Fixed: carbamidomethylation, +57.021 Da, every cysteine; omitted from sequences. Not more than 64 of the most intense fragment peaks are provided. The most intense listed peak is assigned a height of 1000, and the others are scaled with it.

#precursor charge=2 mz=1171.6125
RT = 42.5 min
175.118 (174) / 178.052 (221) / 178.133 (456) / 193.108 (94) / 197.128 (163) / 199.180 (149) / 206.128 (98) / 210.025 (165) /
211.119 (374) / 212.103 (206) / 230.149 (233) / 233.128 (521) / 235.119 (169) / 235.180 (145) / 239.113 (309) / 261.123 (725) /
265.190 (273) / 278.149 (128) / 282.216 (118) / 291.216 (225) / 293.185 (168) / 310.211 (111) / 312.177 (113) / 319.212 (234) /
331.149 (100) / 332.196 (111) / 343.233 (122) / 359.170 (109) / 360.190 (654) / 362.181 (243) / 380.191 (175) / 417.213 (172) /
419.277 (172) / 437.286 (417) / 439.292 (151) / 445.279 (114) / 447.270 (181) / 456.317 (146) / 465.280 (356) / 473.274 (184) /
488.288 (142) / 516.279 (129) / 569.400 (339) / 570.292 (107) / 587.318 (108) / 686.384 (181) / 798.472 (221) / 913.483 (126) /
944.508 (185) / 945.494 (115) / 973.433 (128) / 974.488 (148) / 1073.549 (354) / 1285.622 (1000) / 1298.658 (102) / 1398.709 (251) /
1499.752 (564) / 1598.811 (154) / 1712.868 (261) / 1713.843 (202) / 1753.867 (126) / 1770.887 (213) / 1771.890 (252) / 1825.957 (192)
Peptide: GVPYVINVTLPDEKQNYVHR via the M+1 peak
Probability: 90%
Alternatives: none found
Modified residues: none
Explained intensity: 34%
Source protein: ATP-dependent RNA helicase DDX1 (ddx1, A2VD92)
Position in protein: 583-602
Observed mass: 2341.210 Da (M+1 peak)
Fragment ions: 175.12 (y1) | 312.18 (y2) | 360.19 (internal VPY) | 417.21 (b4) | 473.27 (internal PYVI) | 488.29 (a5) | 516.28 (b5) | 587.32 (internal PYVIN) | 686.38 (internal PYVINV) | 913.48 (y15^2) | 944.51 (y7) | 1073.55 (y8) | 1285.62 (y10) | 1398.71 (y11) | 1499.75 (y12) | 1598.81 (y13) | 1712.87 (y14) | 1825.96 (y15)

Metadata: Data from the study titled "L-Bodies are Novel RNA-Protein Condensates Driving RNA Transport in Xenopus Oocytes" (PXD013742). Taxon: Xenopus laevis. The study isolates L-bodies, RNA-protein condensates involved in RNA localization in Xenopus oocytes, and characterizes their proteome. Cross-linked stage II oocyte lysate was separated by size-exclusion chromatography, and void-volume fraction pools were immunoprecipitated with antibodies against an hnRNP protein or Staufen, or with control IgG, for LC-MS/MS. Formaldehyde cross-linked oocyte lysate, Sephacryl S400 size-exclusion, immunoprecipitation of void fractions, tryptic digestion, C18 Sep-Pak desalting; 90 min reversed-phase C18 gradient on Agilent 1200 HPLC with Q Exactive Plus. Conditions of this sample: material: oocyte lysate, cross-linked, size-exclusion void-volume fractions; time: stage II oocyte. The digestion used trypsin.